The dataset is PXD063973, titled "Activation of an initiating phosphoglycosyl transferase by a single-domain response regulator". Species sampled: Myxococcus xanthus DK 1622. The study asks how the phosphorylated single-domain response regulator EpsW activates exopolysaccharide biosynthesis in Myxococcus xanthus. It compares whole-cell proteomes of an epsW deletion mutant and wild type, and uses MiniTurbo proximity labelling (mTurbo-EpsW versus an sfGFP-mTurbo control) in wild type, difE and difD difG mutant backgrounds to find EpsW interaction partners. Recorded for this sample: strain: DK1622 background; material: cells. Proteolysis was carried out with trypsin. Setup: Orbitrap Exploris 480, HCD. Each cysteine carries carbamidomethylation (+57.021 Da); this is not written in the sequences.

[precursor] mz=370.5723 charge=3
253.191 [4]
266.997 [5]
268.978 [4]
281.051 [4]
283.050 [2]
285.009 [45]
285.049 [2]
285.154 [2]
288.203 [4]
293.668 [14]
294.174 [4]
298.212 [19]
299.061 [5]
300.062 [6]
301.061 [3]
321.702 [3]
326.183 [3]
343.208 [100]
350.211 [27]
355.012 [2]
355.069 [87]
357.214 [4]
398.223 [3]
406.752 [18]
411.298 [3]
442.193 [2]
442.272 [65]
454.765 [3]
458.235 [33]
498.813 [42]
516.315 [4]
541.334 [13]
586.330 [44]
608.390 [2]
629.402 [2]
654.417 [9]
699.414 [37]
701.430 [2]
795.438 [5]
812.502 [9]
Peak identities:
343.208,y3+
442.272,y8++
586.330,y5+
498.813,y9++
699.414,y6+
458.235,y4+
350.211,y6++
298.212,b3+
406.752,y7++
293.668,y5++
812.502,y7+
357.214,int(LKD)
411.298,b4+
326.183,y3-NH3+
285.154,y5-NH3++
Best candidate: LLALLKDPAR - 99%
PTMs: none
Mass error: -1.6 ppm
Bonds covered: 7 of 9
Protein: arsenite-transporting ATPase (MXAN_4041, Q1D553)
Location: 206-215
Precursor neutral mass: 1108.695 Da
Residues whose order the peaks leave open: P8-R10